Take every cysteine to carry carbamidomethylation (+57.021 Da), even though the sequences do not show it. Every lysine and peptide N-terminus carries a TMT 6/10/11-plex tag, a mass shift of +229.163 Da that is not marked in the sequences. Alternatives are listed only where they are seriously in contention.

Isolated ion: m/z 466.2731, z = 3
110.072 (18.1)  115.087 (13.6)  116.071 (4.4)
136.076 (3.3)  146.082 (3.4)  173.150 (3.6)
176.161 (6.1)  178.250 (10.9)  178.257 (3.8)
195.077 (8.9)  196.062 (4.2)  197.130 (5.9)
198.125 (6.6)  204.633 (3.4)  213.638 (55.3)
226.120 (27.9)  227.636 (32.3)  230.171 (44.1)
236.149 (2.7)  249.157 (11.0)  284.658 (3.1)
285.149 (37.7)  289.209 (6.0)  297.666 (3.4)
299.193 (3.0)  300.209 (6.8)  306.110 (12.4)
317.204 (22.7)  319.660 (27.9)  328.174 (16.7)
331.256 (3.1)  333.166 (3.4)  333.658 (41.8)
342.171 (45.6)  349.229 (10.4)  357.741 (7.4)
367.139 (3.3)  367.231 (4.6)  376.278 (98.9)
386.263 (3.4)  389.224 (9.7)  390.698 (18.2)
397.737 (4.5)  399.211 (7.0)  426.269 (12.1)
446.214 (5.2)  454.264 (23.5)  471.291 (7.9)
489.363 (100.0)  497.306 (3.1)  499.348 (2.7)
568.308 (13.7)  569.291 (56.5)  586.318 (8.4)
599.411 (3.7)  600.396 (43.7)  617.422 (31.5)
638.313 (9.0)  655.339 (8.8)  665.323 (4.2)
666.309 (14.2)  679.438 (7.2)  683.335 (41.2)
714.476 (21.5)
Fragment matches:
- 376.278: y1+ +K
- 489.363: y2+ +I
- 617.422: y3+ +Q
- 714.476: y4+ +P
- 357.741: y4++
- 317.204: b1+ +S
- 454.264: b2+ +H
- 227.636: b2++
- 569.291: b3+ +D
- 285.149: b3++
- 683.335: b4+ +N
- 342.171: b4++
- 390.698: b5++ +P
- 599.411: y3-H2O+
- 600.396: y3-NH3+
- 349.229: y4-NH3++
- 665.323: b4-H2O+
- 666.309: b4-NH3+
- 333.166: b4-H2O++
- 333.658: b4-NH3++
- 446.214: b6-NH3++
- 289.209: a1+
- 426.269: a2+
- 655.339: a4+
- 198.125: PQ-CO internal
- 226.120: PQ internal
- 367.139: HDN internal
- 110.072: imm. H
- 230.171: intact tag
Potential peptides:
1) SHDNPQIK (99%)
PTMs: only the fixed ones | Chemical formula: C55[13C]8H103N15[15N]2O18 | Calculated monoisotopic mass: 1395.7876 Da | Precursor error: +7.1 ppm | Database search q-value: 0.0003 | Protein's organism: Desulfitobacterium hafniense | Precursor neutral mass: 1395.797 Da | Termini: one end was not made by the enzyme | Residues the ladder does not order: none

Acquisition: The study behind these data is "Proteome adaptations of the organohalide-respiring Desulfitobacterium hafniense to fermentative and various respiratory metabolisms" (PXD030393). The sample comes from Desulfitobacterium hafniense DCB-2. Recorded for this sample: strain: DCB-2; material: cells; extract: OFF-Gel peptide fraction; fraction: 09. The proteins underwent trypsin digestion. The spectra come from Orbitrap Fusion Lumos, and fragmentation was by HCD.